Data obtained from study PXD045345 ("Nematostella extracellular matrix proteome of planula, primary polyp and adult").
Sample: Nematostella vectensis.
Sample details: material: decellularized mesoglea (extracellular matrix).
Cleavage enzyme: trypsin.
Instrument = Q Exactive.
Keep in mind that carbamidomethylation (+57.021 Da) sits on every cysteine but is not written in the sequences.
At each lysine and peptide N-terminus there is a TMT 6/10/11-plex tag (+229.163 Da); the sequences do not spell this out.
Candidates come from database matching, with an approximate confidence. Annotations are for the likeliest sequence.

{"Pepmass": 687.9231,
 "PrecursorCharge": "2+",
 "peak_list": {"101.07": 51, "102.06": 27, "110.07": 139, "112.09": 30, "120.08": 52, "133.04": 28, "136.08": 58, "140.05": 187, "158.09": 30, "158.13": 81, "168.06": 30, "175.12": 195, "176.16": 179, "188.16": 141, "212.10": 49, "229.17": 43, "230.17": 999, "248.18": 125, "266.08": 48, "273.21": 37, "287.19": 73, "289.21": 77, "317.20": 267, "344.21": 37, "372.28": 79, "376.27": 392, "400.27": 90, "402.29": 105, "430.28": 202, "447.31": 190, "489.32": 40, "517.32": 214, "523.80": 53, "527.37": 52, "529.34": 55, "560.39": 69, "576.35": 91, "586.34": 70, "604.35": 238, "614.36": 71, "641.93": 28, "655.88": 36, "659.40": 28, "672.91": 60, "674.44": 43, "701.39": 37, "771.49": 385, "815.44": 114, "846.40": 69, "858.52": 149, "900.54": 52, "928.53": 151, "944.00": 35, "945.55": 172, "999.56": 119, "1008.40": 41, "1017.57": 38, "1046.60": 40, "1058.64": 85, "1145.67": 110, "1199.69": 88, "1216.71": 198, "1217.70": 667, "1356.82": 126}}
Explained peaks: 376.27 y1, 447.31 y2, 560.39 y3, 674.44 y4, 771.49 y5, 858.52 y6, 945.55 y7, 1058.64 y8, 317.20 b1, 430.28 b2, 517.32 b3, 604.35 b4, 701.39 b5, 815.44 b6, 928.53 b7, 999.56 b8, 586.34 b4-H2O, 289.21 a1, 402.29 a2, 489.32 a3, 576.35 a4, 230.17 tag ion
Ranked matches:
* SLSSPNLAK, 0.99
Modified residues: only the fixed ones
Chemical formula: C55[13C]8H109N13[15N]2O18
Theoretical neutral mass: 1373.8284 Da
Precursor error: +2.4 ppm
Bond coverage: 8 of 8
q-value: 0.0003
Taxon: Nematostella vectensis
Order taken from the database: none